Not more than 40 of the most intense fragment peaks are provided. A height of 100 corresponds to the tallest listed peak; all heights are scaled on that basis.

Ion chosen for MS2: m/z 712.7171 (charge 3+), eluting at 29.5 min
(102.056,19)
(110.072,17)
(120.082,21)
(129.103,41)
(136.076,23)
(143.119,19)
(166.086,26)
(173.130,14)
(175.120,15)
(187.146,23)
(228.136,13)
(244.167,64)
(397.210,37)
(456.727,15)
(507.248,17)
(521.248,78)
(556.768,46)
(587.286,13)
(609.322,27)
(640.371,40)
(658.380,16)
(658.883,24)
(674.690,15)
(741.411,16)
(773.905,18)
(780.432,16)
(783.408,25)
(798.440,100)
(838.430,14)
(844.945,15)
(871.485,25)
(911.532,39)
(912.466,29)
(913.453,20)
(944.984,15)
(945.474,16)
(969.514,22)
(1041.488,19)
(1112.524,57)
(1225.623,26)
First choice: GAAGDKSPVEEALIGTPIADPK [0.90]
Mods: none
Calculated mass: 2135.1110 Da
Error: +8.6 ppm
Share of listed intensity explained: 61%
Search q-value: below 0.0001
Protein: Periplasmic [NiFe] hydrogenase large subunit (C3Y92_13770, A0A4V0YR16)
Measured neutral mass: 2135.129 Da
Fragment annotation: 102.06 [Imm-E] | 129.10 [y1-H2O] | 244.17 [y2] | 397.21 [internal-PIAD] | 456.73 [b10(2+)] | 521.25 [b11(2+)] | 556.77 [b12(2+)] | 587.29 [b7] | 640.37 [y6] | 741.41 [y7] | 780.43 [y8-H2O] | 783.41 [b9] | 798.44 [y8] | 844.95 [b18-H2O(2+)] | 911.53 [y9] | 1041.49 [b11] | 1112.52 [b12] | 1225.62 [b13]

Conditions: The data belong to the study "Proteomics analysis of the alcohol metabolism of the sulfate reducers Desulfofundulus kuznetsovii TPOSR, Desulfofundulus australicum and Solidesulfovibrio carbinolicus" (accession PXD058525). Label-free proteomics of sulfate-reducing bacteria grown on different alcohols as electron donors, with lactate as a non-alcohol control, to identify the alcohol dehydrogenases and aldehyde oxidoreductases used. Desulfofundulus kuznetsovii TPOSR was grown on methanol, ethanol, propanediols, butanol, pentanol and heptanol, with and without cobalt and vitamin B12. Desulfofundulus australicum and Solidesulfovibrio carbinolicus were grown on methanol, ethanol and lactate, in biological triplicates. Recorded for this sample: material: cells; genotype: wild type; treatment: electron donor: methanol; dose: 20 mM; medium: sulfate basal medium with cobalt and vitamin B12; time: mid-exponential phase. Peptides were generated by digestion with trypsin. The measurements used Orbitrap Exploris 480 as the mass spectrometer and HCD for fragmentation.